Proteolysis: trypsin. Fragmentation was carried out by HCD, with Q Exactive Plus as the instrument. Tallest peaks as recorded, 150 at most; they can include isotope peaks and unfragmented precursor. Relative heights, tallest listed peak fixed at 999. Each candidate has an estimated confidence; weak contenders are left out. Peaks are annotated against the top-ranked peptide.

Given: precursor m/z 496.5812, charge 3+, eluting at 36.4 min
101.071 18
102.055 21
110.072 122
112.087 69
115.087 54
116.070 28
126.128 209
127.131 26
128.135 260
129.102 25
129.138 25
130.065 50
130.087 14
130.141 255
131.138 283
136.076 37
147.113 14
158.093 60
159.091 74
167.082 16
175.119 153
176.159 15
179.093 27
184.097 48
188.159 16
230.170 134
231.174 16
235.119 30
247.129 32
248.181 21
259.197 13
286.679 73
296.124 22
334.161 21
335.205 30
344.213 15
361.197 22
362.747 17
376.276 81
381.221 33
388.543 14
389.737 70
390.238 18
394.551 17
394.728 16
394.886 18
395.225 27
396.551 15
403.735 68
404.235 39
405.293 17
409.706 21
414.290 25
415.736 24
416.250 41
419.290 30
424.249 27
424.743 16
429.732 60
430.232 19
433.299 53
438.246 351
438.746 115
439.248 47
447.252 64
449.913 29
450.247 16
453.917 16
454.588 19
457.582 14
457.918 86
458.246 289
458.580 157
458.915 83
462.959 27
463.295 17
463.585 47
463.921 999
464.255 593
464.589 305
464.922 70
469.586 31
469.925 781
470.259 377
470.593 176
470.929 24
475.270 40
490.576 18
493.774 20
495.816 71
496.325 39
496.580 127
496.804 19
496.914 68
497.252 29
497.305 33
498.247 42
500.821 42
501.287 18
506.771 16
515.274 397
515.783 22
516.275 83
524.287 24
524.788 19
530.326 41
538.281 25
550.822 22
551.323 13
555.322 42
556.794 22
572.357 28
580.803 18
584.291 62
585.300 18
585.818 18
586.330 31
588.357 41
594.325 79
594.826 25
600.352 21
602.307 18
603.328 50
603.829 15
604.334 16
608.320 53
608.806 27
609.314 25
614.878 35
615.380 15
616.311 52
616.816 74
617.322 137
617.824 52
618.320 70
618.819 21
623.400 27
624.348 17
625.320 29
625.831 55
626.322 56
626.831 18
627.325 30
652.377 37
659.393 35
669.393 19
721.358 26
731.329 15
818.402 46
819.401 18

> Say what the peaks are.
  175.119 y(1) +R
  361.197 y(2) +W
  515.274 y(4) +PG
  416.250 b(1) +(tmt)-W
  572.357 b(2) +R
  286.679 b(2)++
  669.393 b(3) +P
  335.205 b(3)++
  403.735 b(4)++ +H
  158.093 y(1)-NH3
  498.247 y(4)-NH3
  584.291 y(5)-H3PO4
  721.358 y(6)-H3PO4
  818.402 y(7)-H3PO4
  409.706 y(7)-H3PO4++
  555.322 b(2)-NH3
  652.377 b(3)-NH3
  394.728 b(4)-H2O++
  395.225 b(4)-NH3++
  438.246 b(5)-H3PO4++
  608.320 b(8)-H3PO4++
  463.921 parent-H3PO4+++
  490.576 parent-H2O+++
  496.580 parent+++
  235.119 int PH
  110.072 immonium H
  112.087 immonium R-NH3
  159.091 immonium W
  230.170 cleaved tag
  126.128 tag reporter
  127.131 tag reporter
  128.135 tag reporter
  129.138 tag reporter
  130.141 tag reporter
  131.138 tag reporter
  231.174 cleaved tag isotope
  404.235 b(4)++ isotope
  438.746 b(5)-H3PO4++ isotope
  439.248 b(5)-H3PO4++ 2nd isotope
  464.255 parent-H3PO4+++ isotope
  464.589 parent-H3PO4+++ 2nd isotope
  464.922 parent-H3PO4+++ 3rd isotope
  496.914 parent+++ isotope
  497.252 parent+++ 2nd isotope
  516.275 y(4) isotope
  819.401 y(7)-H3PO4 isotope

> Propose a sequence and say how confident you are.
(tmt)-WRPHS(ph)PGWR (confidence 0.99)

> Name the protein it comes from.
GRB10 interacting GYF protein 2 (Gigyf2, G3UYG6), residues 233 to 241.